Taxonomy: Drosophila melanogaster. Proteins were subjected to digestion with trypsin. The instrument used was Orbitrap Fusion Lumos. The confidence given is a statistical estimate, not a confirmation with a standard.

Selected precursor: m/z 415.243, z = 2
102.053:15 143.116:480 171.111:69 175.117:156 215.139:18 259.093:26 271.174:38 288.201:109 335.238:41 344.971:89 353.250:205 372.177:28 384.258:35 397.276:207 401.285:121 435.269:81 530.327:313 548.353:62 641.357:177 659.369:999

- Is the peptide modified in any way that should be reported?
  No, there is none to report.

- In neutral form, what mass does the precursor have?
  The expression (m/z − 1.00728) × 2 evaluates to 828.471 Da.

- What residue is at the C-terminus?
  The residue is arginine (R).

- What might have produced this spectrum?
  #1 GLEELLR (prob. 99%)

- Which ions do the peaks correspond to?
  175.117 y1; 288.201 y2; 401.285 y3; 530.327 y4; 659.369 y5; 171.111 b2; 271.174 y2-NH3; 384.258 y3-NH3; 641.357 y5-H2O; 143.116 a2; 259.093 int(EE); 372.177 int(LEE); 102.053 imm E

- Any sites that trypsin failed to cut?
  Zero missed sites.

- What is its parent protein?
  Ran GTPase-activating protein (RanGAP, Q9VIW3), residues 127 to 133; number of other genes with the same peptide: 2.